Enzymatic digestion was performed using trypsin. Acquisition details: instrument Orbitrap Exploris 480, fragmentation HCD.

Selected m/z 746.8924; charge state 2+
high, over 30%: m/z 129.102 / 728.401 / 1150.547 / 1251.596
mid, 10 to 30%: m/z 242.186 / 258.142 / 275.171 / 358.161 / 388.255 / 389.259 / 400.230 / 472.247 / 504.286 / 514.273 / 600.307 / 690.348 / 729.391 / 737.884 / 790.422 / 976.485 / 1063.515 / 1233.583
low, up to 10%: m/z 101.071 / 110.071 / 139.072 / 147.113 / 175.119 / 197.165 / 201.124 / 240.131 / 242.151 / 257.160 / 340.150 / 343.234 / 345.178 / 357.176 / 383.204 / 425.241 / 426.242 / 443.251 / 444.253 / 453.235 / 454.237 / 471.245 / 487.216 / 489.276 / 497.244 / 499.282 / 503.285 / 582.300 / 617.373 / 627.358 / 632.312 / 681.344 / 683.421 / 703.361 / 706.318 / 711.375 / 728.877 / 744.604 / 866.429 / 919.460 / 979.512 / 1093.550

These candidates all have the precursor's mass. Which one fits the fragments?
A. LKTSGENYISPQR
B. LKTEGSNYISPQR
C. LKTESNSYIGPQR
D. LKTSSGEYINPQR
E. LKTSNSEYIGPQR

D.

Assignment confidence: high
What each peak is:
- y11, 1251.596
- y10, 1150.547
- b2, 242.186
- y12^2+, 690.348
- y8, 976.485
- y9, 1063.515
- p-18^2+, 737.884
- y3, 400.230
- y4, 514.273
- y6, 790.422
- y11-18, 1233.583
- b3, 343.234
- y5, 627.358
- y1, 175.119
- b10, 1093.550
- y7, 919.460
- b9, 979.512
- b7, 703.361
- y12-18^2+, 681.344
- y4-17, 497.244
- y3-17, 383.204
- b8, 866.429
- immonium Q, 101.071